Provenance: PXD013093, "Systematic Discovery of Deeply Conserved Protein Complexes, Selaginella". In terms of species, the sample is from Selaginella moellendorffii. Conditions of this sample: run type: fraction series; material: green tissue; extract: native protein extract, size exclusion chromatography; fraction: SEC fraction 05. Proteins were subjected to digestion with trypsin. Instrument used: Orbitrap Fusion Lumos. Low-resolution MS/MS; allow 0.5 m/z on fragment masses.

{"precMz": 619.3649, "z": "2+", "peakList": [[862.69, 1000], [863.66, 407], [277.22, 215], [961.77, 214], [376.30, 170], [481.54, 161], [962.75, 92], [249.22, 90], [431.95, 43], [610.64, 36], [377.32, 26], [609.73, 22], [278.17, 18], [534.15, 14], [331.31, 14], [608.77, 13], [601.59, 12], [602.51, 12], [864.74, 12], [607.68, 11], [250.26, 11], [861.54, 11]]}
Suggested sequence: LYVPATILGYK (60%)
Neutral mass: 1236.715 Da
Fragment matches:
* 862.69 = y8
* 431.95 = y8^2
* 961.77 = y9 +V
* 481.54 = y9^2
* 277.22 = b2 +LY
* 376.30 = b3 +V
* 249.22 = a2
* 610.64 = parent-H2O^2
* 377.32 = b3 iso1
* 863.66 = y8 iso1
* 962.75 = y9 iso1